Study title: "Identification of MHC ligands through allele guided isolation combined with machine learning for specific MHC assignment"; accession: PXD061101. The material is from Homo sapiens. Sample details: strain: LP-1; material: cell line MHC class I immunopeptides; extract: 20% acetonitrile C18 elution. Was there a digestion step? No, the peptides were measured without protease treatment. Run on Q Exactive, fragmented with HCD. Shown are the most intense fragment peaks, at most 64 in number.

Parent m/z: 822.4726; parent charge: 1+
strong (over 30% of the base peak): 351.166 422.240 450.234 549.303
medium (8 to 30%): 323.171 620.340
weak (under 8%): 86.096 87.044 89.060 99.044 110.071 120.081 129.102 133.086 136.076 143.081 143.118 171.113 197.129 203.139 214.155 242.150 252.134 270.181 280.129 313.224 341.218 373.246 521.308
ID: [Gln->pyro-Glu]-QPAAVVAAL (confidence 99%)
PTMs: cyclisation to pyroglutamate on the N-terminus
Formula: C38H63N9O11
Calculated monoisotopic mass: 821.4647 Da
Explained intensity: 94%
Bond coverage: 5 of 8
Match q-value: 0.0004
Protein match: Probable helicase senataxin (SETX, Q7Z333)
Position in protein: 2589-2597
Order not fixed by the main ion series: Q1-A3, A8-L9
Labelled peaks: 450.234 = b5, 351.166 = b4, 549.303 = b6, 422.240 = a5, 323.171 = a4, 620.340 = b7, 252.134 = a3, 521.308 = a6, 242.150 = int AAV, 203.139 = y2, 86.096 = Imm-L/I, 280.129 = b3, 341.218 = int AAVV, 171.113 = int AV, 143.081 = int AA, 270.181 = int AVV, 373.246 = y4, 143.118 = int AV-CO